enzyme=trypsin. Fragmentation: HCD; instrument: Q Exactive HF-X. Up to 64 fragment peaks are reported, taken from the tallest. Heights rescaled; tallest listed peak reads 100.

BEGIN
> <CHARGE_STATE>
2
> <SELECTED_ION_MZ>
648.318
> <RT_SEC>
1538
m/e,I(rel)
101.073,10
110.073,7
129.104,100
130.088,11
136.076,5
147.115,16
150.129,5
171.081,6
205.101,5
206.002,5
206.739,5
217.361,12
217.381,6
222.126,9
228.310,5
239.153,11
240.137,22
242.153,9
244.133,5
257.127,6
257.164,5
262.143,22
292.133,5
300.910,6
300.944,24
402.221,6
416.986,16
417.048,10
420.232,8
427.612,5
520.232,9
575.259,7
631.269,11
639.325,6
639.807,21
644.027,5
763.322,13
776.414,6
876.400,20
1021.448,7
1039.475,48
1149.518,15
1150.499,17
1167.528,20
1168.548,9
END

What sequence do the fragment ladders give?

The precursor ion at m/z 648.318 carries charge 2+, so its neutral mass is 1294.621 Da.

y series, read from the C-terminus, starting from water plus a proton (19.018):
y1 147.115: +128.097 = K
y2 262.143: +115.028 = D
y4 520.232: +258.089 = maybe E + E
y6 763.322: +243.090 = tentatively D + Q, or E + N, or G + W, order unknown
y7 876.400: +113.078 = L/I
y8 1039.475: +163.075 = Y
y9 1167.528: +128.053 = Q
MH+ exceeds the last y ion by 128.10, corresponding to K

b ions read from the N-terminal end; the starting point is a proton (1.007):
b2 257.164: +256.157 = tentatively K + Q, order unknown
b3 420.232: +163.068 = Y
b(n) 776.414: +356.182 = an unread stretch
b(n) 1149.518: +373.104 = an unread stretch
Last b ion to whole peptide (MH+, less water): 128.10 = K

These singly charged ions give only part of the sequence: KQYL{243.090}{258.089}DK. Leu and Ile weigh the same, so both are written L.

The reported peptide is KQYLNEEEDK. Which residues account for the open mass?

- NE: calculated 243.086, observed 243.090
- EE: calculated 258.085, observed 258.089
Calculated mass 1294.604 Da; observed 1294.621 Da.

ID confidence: 99%
Annotated peaks:
101.073 imm. Q
129.104 y1-H2O
130.088 y1-NH3
136.076 imm. Y
147.115 y1
239.153 b2-H2O
240.137 b2-NH3
244.133 y2-H2O
257.164 b2
262.143 y2
292.133 int QY
402.221 b3-H2O
420.232 b3
520.232 y4
575.259 b9^2
631.269 y5-H2O
639.807 precursor-NH3^2
763.322 y6
776.414 b6
876.400 y7
1021.448 y8-H2O
1039.475 y8
1149.518 b9
1150.499 y9-NH3
1167.528 y9